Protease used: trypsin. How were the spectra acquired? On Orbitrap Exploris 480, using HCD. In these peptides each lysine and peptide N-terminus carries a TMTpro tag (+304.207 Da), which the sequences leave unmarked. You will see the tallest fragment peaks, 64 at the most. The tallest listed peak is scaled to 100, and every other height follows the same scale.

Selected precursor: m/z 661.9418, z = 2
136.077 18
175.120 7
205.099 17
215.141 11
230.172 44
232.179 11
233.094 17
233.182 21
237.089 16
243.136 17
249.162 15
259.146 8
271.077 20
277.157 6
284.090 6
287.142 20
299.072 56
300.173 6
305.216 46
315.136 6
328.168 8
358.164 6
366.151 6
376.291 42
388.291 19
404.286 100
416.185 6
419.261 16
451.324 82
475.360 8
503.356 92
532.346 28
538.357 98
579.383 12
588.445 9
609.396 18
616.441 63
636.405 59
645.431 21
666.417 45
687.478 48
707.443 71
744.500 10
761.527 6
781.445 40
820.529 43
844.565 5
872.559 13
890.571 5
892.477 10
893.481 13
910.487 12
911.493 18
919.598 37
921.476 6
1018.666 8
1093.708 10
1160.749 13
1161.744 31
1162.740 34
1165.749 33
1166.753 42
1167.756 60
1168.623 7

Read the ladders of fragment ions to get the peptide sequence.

The precursor at m/z 661.9418, charge 2+, has a neutral mass of 1321.869 Da.

y ladder, starting at 19.018 for water plus a proton, read from the C-terminus:
y1 451.324: +432.306 = K(+304.21)
y2 579.383: +128.059 = Q
y3 636.405: +57.022 = G
y4 707.443: +71.038 = A
y5 820.529: +113.086 = L/I
y6 919.598: +99.069 = V
The whole peptide (MH+) lies 403.28 above the last y ion, matching V with the terminal +304.21

For the b series, read from the N-terminus and start from a proton (1.007):
b1 404.286: +403.279 = V with the terminal +304.21
b2 503.356: +99.070 = V
b3 616.441: +113.085 = L/I
b4 687.478: +71.037 = A
b5 744.500: +57.022 = G
b6 872.559: +128.059 = Q
Difference between MH+ less water and the last b ion: 432.31 = K(+304.21)

VVIAGQK, calculated mass 1321.858 Da, is the peptide that was matched. Caveat: nothing in these steps tells L from I.

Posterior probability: 0.98
Peak annotations: 305.216 tag ion, 376.291 a(1), 404.286 b(1), 451.324 y(1), 475.360 a(2), 503.356 b(2), 579.383 y(2), 588.445 a(3), 616.441 b(3), 636.405 y(3), 687.478 b(4), 707.443 y(4), 744.500 b(5), 820.529 y(5), 844.565 a(6), 872.559 b(6), 919.598 y(6)